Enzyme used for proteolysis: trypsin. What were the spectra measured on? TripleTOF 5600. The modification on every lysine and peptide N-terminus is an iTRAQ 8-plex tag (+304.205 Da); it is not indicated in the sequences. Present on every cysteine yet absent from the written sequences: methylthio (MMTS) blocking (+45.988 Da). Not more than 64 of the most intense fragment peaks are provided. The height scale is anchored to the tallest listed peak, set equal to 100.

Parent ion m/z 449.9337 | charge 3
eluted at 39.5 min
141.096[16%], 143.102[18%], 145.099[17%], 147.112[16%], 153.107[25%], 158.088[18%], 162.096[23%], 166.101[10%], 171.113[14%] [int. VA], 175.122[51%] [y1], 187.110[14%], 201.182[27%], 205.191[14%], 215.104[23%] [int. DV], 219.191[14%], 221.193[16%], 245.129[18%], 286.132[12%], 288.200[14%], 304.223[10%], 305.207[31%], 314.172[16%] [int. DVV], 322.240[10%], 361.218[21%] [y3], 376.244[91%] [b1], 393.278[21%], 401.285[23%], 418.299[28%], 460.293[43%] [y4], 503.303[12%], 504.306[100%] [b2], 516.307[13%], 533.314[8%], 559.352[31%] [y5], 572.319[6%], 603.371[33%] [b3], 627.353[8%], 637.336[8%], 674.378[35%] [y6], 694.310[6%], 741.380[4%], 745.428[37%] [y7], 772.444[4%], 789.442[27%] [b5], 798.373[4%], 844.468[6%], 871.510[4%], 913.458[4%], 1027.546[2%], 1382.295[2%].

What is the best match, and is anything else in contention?
AQVADVVVSR
Probability correct: 0.99